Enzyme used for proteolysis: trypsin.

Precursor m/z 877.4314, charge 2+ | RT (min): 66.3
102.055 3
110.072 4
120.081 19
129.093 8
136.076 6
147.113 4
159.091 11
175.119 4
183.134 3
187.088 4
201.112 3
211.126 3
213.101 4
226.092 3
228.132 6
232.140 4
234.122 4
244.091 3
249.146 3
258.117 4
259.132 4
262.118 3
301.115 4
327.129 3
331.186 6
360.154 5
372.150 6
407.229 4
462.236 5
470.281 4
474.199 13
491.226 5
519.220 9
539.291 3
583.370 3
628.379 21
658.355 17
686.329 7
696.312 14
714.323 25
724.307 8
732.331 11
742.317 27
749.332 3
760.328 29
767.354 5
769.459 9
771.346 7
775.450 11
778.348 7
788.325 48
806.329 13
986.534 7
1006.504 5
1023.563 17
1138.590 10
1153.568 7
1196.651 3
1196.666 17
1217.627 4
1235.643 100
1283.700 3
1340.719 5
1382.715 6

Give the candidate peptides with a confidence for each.
AGENFPDFTFPSIVGR (prob. 0.99)

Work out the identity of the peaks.
102.055 imm. E | 120.081 imm. F | 175.119 y1 | 232.140 y2 | 301.115 internal GEN | 360.154 internal FPD | 372.150 b4 | 474.199 internal NFPD | 491.226 a5 | 519.220 b5 | 628.379 y6 | 775.450 y7 | 1023.563 y9 | 1138.590 y10 | 1217.627 y11-18 | 1235.643 y11 | 1382.715 y12

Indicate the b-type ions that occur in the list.
b4 and b5.

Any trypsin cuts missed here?
No missed sites.